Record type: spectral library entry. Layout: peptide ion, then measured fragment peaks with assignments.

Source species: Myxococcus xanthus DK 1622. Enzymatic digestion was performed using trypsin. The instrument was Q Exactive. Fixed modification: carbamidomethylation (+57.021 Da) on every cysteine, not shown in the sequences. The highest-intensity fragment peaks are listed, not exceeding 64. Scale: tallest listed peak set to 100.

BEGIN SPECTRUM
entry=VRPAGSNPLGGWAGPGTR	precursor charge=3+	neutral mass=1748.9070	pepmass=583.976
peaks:
129.102 (12.92) 130.065 (8.12) 145.061 (14.97)[int GS] 159.092 (27.15)[immonium W] 166.086 (37.04) 169.097 (3.52)[int PA] 175.119 (9.01)[y1] 183.149 (12.57) 199.181 (28.37) 203.121 (3.43)
215.624 (3.51)[y4^2] 227.175 (9.12) 232.093 (4.91) 239.150 (7.67)[b2-NH3] 256.177 (5.49)[b2] 265.155 (3.69) 284.196 (5.10) 332.680 (9.13)[b7-H2O^2] 341.685 (13.46)[b7^2] 374.215 (3.75)
390.211 (18.84)[b8^2] 399.235 (15.10) 413.214 (3.99)[y4-NH3] 424.240 (4.16) 430.241 (10.15)[y4] 432.755 (3.49) 438.240 (3.54)[b9-NH3^2] 443.178 (4.30) 470.239 (6.60)[y5-NH3] 484.326 (5.26)
487.262 (34.77)[y5] 512.319 (24.29) 521.282 (3.84) 525.267 (29.44) 546.266 (4.03) 558.299 (37.87)[y6] 566.366 (5.71) 568.320 (4.30)[b6] 654.366 (7.48)[a7] 665.336 (3.43)[b7-NH3]
668.353 (4.40) 682.363 (100.00)[b7] 693.334 (3.99) 744.378 (8.86)[y7] 759.305 (5.24) 782.389 (3.71) 784.392 (5.25) 801.400 (15.45)[y8] 822.367 (3.80) 840.380 (3.69)
858.421 (90.09)[y9] 864.504 (3.67)[a9] 885.351 (7.63) 886.334 (4.78) 892.499 (5.07)[b9] 903.355 (11.33) 936.413 (4.05) 940.493 (14.16) 949.526 (4.28)[b10] 971.503 (7.84)[y10]
984.411 (5.50) 1002.431 (5.27) 1006.546 (11.21)[b11] 1023.453 (4.38)
END SPECTRUM
Confidence in the match: secure, 99%

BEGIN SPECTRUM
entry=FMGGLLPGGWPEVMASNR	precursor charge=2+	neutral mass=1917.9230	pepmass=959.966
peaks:
136.076 (2.89) 155.081 (1.52)[int PG] 159.092 (3.73)[immonium W] 169.097 (1.31) 169.134 (4.53) 171.113 (1.33)[int GL] 175.119 (6.20)[y1] 185.165 (1.81) 203.118 (3.45) 211.144 (1.38)[int LP]
212.102 (3.39)[int PGG] 213.160 (4.80) 215.139 (1.51) 227.103 (1.57)[int PE] 228.134 (9.08)[int GGL] 246.090 (3.90)[int MGG] 251.121 (4.14)[a2] 261.158 (1.23) 266.150 (4.03) 279.118 (1.65)[b2]
319.184 (5.39) 326.172 (1.32)[int PEV] 329.221 (3.02) 331.180 (5.39) 341.219 (5.72)[int GGLL] 347.178 (3.48) 359.174 (7.88)[int MGGL] 370.187 (4.66) 375.204 (7.23) 376.201 (1.30)
379.235 (4.38) 393.159 (3.55)[b4] 398.183 (3.92)[int PGGW] 427.237 (1.34) 430.243 (5.26) 433.229 (2.94) 444.265 (3.27) 447.229 (3.18)[y4] 460.291 (3.51) 461.222 (10.81)
472.258 (5.17) 478.250 (13.38)[a5] 488.287 (3.87) 506.245 (9.38)[b5] 526.301 (1.22) 574.307 (4.24) 578.271 (3.85)[y5] 591.333 (8.61)[a6] 619.327 (3.08)[b6] 650.806 (5.07)[y12^2]
651.299 (2.41) 677.339 (4.24)[y6] 903.261 (1.24) 903.434 (24.44)[y8] 930.961 (1.23) 1089.508 (3.03)[y9] 1146.535 (4.62)[y10] 1203.566 (5.55)[y11] 1213.603 (1.67) 1282.601 (2.87)[y12-H2O]
1283.591 (3.62)[y12-NH3] 1300.611 (100.00)[y12] 1301.927 (1.50) 1413.697 (7.52)[y13]
END SPECTRUM
Confidence in the match: secure, 99%

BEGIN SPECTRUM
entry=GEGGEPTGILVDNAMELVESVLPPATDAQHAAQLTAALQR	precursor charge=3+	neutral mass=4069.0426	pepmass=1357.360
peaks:
298.139 (4.03) 341.218 (3.94) 369.214 (4.15)[int PTGI] 412.146 (4.47)[b5-H2O] 430.158 (4.73)[b5] 482.225 (8.34)[int PPATD] 482.298 (3.48)[int PTGIL] 581.370 (4.47)[int PTGILV] 628.247 (3.37)[b7] 659.389 (4.16)[y6]
685.282 (2.85)[b8] 689.882 (3.15)[y13^2] 696.392 (2.84) 747.398 (4.32)[y14^2] 770.371 (3.19)[a9] 773.352 (4.71) 780.353 (5.85)[b9-H2O] 785.858 (5.04) 786.377 (5.81) 798.362 (15.83)[b9]
842.392 (5.67) 881.965 (6.95)[y17^2] 891.939 (2.72) 900.523 (3.02)[y8] 911.446 (5.85)[b10] 921.485 (5.65)[y18-H2O^2] 922.477 (3.89) 930.491 (100.00)[y18^2] 971.570 (5.59)[y9] 972.548 (3.03)
987.030 (11.76)[y19^2] 1010.517 (8.25)[b11] 1042.603 (5.30)[y10] 1125.549 (3.22)[b12] 1141.555 (3.84) 1144.595 (3.11)[y22^2] 1179.658 (4.46)[y11] 1201.597 (3.06) 1229.595 (3.36) 1254.652 (3.88)
1307.722 (2.93)[y12] 1310.621 (4.25)[b14] 1328.675 (2.94) 1378.758 (14.77)[y13] 1380.742 (4.74)[y26^2] 1441.736 (4.49) 1493.777 (6.18)[y14] 1530.774 (3.94)[y29^2] 1570.706 (6.67)[b16] 1580.811 (6.47)
1594.842 (3.25)[y15] 1636.854 (4.06)[y31^2] 1637.350 (9.74)[y31^2 M+1] 1665.845 (2.73)[y16] 1683.784 (3.98)[b17] 1762.926 (8.77)[y17] 1781.953 (3.30) 1782.898 (4.22) 1821.449 (6.45) 1842.950 (4.31)[y18-NH3]
1859.976 (52.24)[y18] 1973.062 (6.92)[y19] 2211.115 (3.43)[b22] 2212.086 (4.49)
END SPECTRUM
Confidence in the match: secure, 99%

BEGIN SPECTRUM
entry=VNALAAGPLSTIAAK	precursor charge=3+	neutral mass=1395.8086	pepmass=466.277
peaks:
102.056 (6.06) 104.053 (6.53) 110.072 (45.51) 120.081 (71.39) 127.087 (28.74) 129.103 (58.06)[y1-H2O] 130.087 (14.51)[y1-NH3] 136.076 (40.58) 143.081 (15.92) 143.118 (17.76)
147.113 (36.23)[y1] 155.082 (29.39) 157.134 (27.59) 158.092 (21.75) 159.091 (6.40) 169.097 (16.22) 170.060 (18.86) 173.129 (6.63) 175.119 (38.38) 183.113 (6.71)
183.149 (47.29) 185.128 (37.67) 185.165 (9.35) 186.087 (15.52) 187.144 (6.05) 197.092 (17.02)[b2-NH3] 199.181 (8.61) 200.139 (19.91)[y2-H2O] 201.123 (15.64)[y2-NH3] 211.144 (20.19)
214.118 (40.65)[b2] 218.151 (34.42)[y2] 240.134 (18.52) 256.165 (15.61)[int ALA] 268.165 (7.23)[int GPL] 284.159 (27.49)[int LST-H2O] 285.156 (39.55)[b3] 289.187 (42.99)[y3] 299.173 (35.69)[int NAL] 302.172 (6.87)[int LST]
353.179 (7.78) 353.217 (21.59) 355.197 (7.53)[int GPLS] 370.208 (13.12)[int NALA] 373.207 (16.86)[int STIA] 400.746 (34.25)[y8^2] 402.270 (21.22)[y4] 424.261 (6.25) 452.254 (6.59)[b5-NH3] 469.276 (12.93)[b5]
481.241 (6.51) 500.769 (8.87) 503.317 (16.03)[y5] 552.314 (7.74) 569.340 (8.18)[a7] 579.324 (8.91)[b7-H2O] 580.311 (16.38)[b7-NH3] 590.352 (100.00)[y6] 597.331 (21.57)[b7] 703.441 (40.60)[y7]
704.433 (20.06) 800.492 (18.80)[y8] 857.501 (15.55)[y9] 928.540 (8.95)[y10]
END SPECTRUM
Confidence in the match: secure, 99%

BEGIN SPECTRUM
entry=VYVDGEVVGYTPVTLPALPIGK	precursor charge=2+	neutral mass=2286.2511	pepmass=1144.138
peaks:
159.092 (27.27) 169.097 (5.90)[int PA] 175.119 (13.56) 183.149 (5.02)[int LP-CO] 204.134 (16.67)[y2] 211.145 (4.72)[int LP] 227.103 (9.44) 235.144 (16.11)[a2] 242.151 (9.23) 263.139 (49.02)[b2]
266.150 (6.00) 282.181 (4.86)[int LPA] 302.098 (18.03)[int DGE] 341.145 (10.48) 352.188 (10.73) 362.207 (12.41)[b3] 373.173 (6.03) 383.156 (4.62) 401.168 (36.60)[int VDGE] 412.183 (5.54)
414.271 (79.88)[y4] 454.235 (5.99) 455.214 (5.39) 472.240 (11.74) 478.266 (40.38) 482.226 (5.59) 500.236 (31.57) 527.356 (11.63)[y5] 544.278 (4.65) 564.231 (14.34)
591.351 (11.05) 599.303 (17.37) 618.278 (5.22) 645.287 (5.13)[b6-H2O] 663.300 (29.35)[b6] 692.433 (5.62) 695.446 (100.00)[y7] 717.349 (6.31) 732.381 (4.70) 734.375 (5.86)[a7]
746.368 (4.50) 762.367 (26.86)[b7] 763.385 (4.66) 808.527 (5.25)[y8] 810.360 (4.17) 819.388 (4.73) 861.426 (10.80) 909.574 (10.22)[y9] 931.488 (41.80) 1013.566 (5.11)
1105.697 (51.61)[y11] 1127.472 (5.58) 1148.633 (11.36) 1149.654 (20.04) 1206.746 (30.83)[y12] 1321.713 (5.52) 1369.811 (13.57)[y13] 1426.833 (53.12)[y14] 1457.689 (4.34) 1483.654 (4.52)
1484.647 (5.01) 1525.899 (29.05)[y15] 1624.944 (4.58) 1926.047 (5.26)[y19]
END SPECTRUM
Confidence in the match: secure, 99%